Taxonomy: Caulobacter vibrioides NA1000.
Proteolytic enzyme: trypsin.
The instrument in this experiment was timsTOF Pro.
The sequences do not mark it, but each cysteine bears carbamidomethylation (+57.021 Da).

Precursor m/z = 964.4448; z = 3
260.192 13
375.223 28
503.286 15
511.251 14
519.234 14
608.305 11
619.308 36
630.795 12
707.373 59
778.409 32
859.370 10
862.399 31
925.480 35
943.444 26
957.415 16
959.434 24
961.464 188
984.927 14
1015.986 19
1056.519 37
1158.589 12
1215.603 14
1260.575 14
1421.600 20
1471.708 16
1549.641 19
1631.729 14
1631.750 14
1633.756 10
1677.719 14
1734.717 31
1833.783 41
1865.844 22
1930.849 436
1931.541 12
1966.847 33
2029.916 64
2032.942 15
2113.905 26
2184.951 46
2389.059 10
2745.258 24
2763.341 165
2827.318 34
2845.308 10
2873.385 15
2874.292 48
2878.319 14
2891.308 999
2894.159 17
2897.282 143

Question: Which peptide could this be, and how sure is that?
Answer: FKDEVNEVPVGQECGM(ox)MFAGFQDIK
ID confidence: 95%

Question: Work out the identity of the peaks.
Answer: 260.192 (y2) | 375.223 (y3) | 503.286 (y4) | 707.373 (y6) | 778.409 (y7) | 925.480 (y8) | 1056.519 (y9) | 1260.575 (y11) | 630.795 (y11²⁺) | 1549.641 (y13) | 1677.719 (y14) | 1734.717 (y15) | 1833.783 (y16) | 1930.849 (y17) | 2029.916 (y18) | 619.308 (b5) | 862.399 (b7) | 961.464 (b8) | 1471.708 (b13) | 1631.729 (b14) | 1966.847 (b17) | 2113.905 (b18) | 2184.951 (b19) | 2389.059 (b21) | 859.370 (y15-NH3²⁺) | 957.415 (y17-NH3²⁺) | 943.444 (b8-H2O) | 2891.308 (prec) | 511.251 (PVGQE internal)

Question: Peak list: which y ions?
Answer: y2, y3, y4, y6, y7, y8, y9, y11, y13, y14, y15, y16, y17 and y18.

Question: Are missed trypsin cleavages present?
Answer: 1: after K2.

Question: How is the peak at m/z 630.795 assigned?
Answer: m/z 630.795 is due to y11²⁺, that is, the last 11 residues (GMMFAGFQDIK), charge 2+.

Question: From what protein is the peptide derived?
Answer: Translation initiation factor IF-2 (infB, Q9AC25), residues 967 to 991.